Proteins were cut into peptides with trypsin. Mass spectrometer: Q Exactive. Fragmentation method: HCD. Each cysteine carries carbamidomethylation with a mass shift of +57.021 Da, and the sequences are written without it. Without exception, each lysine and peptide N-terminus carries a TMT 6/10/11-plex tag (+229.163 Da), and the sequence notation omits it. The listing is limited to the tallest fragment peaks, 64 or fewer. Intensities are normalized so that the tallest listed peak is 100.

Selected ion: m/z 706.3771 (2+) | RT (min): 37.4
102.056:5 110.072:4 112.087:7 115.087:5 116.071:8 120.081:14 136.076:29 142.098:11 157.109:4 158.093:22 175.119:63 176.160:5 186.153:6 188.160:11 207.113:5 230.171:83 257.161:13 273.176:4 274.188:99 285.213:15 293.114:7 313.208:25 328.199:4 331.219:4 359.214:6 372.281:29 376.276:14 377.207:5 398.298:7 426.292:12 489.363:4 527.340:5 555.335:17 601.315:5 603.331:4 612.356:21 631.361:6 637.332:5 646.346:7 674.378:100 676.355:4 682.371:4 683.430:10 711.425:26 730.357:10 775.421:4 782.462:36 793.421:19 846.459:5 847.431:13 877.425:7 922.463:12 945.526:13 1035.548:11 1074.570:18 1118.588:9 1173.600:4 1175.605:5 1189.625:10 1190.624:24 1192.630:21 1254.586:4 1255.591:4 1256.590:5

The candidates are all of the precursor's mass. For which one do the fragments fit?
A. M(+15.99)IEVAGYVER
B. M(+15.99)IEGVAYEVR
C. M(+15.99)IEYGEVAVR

(B)

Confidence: very strong, 99%
Annotation: 102.056 Imm-E; 112.087 Imm-R-NH3; 136.076 Imm-Y; 157.109 y1-H2O; 158.093 y1-NH3; 175.119 y1; 230.171 cleaved tag; 257.161 y2-NH3; 274.188 y2; 377.207 b1; 426.292 b2-CH4SO; 555.335 b3-CH4SO; 612.356 b4-CH4SO; 637.332 y5; 674.378 parent-CH4SO^2; 676.355 b4; 711.425 b5-CH4SO; 775.421 b5; 782.462 b6-CH4SO; 793.421 y7; 846.459 b6; 922.463 y8; 945.526 b7-CH4SO; 1035.548 y9; 1074.570 b8-CH4SO